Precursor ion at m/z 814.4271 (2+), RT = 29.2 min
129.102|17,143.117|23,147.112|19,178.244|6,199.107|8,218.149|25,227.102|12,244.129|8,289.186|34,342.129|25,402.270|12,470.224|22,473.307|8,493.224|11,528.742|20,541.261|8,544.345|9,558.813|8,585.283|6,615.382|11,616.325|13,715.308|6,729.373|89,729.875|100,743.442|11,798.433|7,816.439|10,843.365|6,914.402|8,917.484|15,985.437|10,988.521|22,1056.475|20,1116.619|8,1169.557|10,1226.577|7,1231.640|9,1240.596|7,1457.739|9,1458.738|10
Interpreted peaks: nothing assigned
Call: unknown

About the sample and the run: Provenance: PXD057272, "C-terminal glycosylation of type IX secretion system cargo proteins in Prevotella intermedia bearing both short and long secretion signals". Material from Prevotella intermedia ATCC 25611 = DSM 20706 was analysed. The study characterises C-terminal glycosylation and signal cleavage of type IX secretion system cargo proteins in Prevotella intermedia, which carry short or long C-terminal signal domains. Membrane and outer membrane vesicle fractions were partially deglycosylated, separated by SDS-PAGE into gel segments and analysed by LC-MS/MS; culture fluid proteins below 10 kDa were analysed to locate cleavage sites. Sample conditions: strain: ATCC 25611; medium: brain-heart infusion and tryptic soy broth with hemin, vitamin K and cysteine; time: 24 h growth. Digestion enzyme: trypsin. What were the spectra measured on? Orbitrap Fusion Lumos.